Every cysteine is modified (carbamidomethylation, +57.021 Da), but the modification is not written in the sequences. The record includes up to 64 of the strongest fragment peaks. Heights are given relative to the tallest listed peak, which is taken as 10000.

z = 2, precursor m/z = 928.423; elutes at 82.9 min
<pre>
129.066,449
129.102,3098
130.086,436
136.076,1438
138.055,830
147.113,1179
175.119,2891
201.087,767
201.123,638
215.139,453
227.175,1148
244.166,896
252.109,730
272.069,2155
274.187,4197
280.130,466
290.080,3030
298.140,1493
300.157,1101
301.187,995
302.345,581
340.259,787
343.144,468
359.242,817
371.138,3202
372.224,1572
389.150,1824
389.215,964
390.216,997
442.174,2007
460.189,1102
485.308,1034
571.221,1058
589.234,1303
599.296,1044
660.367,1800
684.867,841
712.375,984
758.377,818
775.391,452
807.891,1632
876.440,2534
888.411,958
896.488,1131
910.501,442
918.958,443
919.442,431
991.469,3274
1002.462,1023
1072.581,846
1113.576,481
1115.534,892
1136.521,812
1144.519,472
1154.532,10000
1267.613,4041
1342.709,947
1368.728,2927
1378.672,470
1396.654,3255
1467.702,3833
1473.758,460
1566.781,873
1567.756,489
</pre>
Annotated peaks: [(136.08, "imm. Y"), (175.12, "y1"), (201.09, "int AE"), (272.07, "b2-H2O"), (290.08, "b2"), (300.16, "int VAE"), (359.24, "y3"), (371.14, "b3-H2O"), (389.15, "b3"), (442.17, "b4-H2O"), (460.19, "b4"), (571.22, "b5-H2O"), (589.23, "b5"), (660.37, "y6"), (758.38, "y7-NH3"), (775.39, "y7"), (876.44, "y8"), (991.47, "y9"), (1136.52, "y10-H2O"), (1154.53, "y10"), (1267.61, "y11"), (1378.67, "y12-H2O"), (1396.65, "y12"), (1467.70, "y13"), (1566.78, "y14")]
Peptide candidates:
  ECVAEIYDTDTAEAIR (99%)
Modified residues: only the fixed ones
Matched intensity: 58%
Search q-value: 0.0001

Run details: Proteins were proteolysed with trypsin.